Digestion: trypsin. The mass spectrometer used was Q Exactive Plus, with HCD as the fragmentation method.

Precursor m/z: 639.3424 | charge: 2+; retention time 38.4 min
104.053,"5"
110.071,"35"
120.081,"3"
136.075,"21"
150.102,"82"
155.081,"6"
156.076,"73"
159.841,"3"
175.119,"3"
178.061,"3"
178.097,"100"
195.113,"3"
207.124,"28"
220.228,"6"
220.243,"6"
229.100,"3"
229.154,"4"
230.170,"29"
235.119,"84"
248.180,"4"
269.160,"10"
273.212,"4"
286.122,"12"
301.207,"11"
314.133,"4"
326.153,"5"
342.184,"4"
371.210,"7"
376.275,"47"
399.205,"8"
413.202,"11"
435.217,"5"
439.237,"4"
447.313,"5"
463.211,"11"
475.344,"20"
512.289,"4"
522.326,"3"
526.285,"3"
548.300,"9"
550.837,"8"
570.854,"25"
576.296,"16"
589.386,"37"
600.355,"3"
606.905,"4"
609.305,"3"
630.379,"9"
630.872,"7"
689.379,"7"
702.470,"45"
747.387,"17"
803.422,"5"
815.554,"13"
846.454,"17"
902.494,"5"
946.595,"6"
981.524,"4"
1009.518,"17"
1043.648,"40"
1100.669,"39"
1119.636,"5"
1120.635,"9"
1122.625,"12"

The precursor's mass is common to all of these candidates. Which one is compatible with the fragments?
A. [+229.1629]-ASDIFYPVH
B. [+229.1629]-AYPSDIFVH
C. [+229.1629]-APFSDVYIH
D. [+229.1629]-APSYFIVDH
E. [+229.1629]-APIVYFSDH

C = [+229.1629]-APFSDVYIH. Matched fragment ions of the b and y series: 3 for A, 3 for B, 6 for C, 3 for D and 3 for E.

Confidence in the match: good, 95%
Interpreted peaks: {"156.08": "y1", "269.16": "y2", "301.21": "b1", "747.39": "b5", "846.45": "b6", "1009.52": "b7", "273.21": "a1", "981.52": "a7", "110.07": "H immonium", "120.08": "F immonium", "136.08": "Y immonium", "230.17": "cleaved tag"}